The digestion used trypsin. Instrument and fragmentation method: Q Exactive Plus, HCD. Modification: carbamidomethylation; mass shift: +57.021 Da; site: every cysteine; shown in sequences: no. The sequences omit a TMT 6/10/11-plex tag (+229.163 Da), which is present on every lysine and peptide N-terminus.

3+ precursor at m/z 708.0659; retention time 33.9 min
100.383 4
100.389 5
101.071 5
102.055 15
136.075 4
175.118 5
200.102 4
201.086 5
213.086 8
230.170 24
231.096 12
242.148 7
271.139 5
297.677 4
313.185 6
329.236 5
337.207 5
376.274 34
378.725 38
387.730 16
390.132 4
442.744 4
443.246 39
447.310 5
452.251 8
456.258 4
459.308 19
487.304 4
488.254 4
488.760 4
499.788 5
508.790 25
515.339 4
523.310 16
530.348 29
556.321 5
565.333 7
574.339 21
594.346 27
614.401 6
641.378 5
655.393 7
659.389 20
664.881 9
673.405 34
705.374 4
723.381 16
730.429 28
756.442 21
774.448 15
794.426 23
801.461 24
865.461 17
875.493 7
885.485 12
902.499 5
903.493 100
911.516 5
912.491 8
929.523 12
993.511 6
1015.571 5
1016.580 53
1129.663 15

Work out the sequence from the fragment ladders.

Precursor m/z 708.0659, charge 3+, neutral mass 2121.176 Da.

We read the y series from the C-terminus, starting from water plus a proton (19.018):
y1 376.274: +357.256 = K(+229.16)
y2 523.310: +147.036 = M(+15.99)
y3 594.346: +71.036 = A
y4 723.381: +129.035 = E
y5 794.426: +71.045 = A
y6 865.461: +71.035 = A
y7 993.511: +128.050 = Q
Remaining mass between the last y ion and MH+: 1128.67 = an open gap

From the N-terminus, the b series, with one proton (1.007) as its origin:
b1 329.236: +328.229 = V with the terminal +229.16
b3 487.304: +158.068 = a gap, perhaps A + S, or G + T
b4 574.339: +87.035 = S
b5 673.405: +99.066 = V
b6 774.448: +101.043 = T
b7 903.493: +129.045 = E
b8 1016.580: +113.087 = L/I
b9 1129.663: +113.083 = L/I

Result: V(158.068 Da)SVTELLQAAEAM[Oxidation]K, incomplete where a mass is shown. Each L may be isoleucine.

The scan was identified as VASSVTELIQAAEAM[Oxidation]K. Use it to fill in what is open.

158.068 = AS (calculated 158.069)
Peptide mass: 2121.176 Da (calculated).

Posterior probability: 99%
What each peak is:
- imm Q, 101.071
- imm E, 102.055
- internal QA, 200.102
- internal AE, 201.086
- internal TE-18, 213.086
- cleaved tag, 230.170
- internal TE, 231.096
- internal IQ, 242.148
- internal QAA, 271.139
- y3(2+), 297.677
- internal IQA, 313.185
- b1, 329.236
- y1, 376.274
- internal VTEL, 443.246
- a3, 459.308
- b3, 487.304
- y7-18(2+), 488.254
- y7-18(2+)+i, 488.760
- y2, 523.310
- y3-64, 530.348
- b4-18, 556.321
- b4, 574.339
- y3, 594.346
- b5-18, 655.393
- y4-64, 659.389
- b5, 673.405
- y4-18, 705.374
- y4, 723.381
- y5-64, 730.429
- b6-18, 756.442
- b6, 774.448
- y5, 794.426
- y6-64, 801.461
- y6, 865.461
- b7-18, 885.485
- b7, 903.493
- y7-64, 929.523
- y7, 993.511
- b8, 1016.580
- b9, 1129.663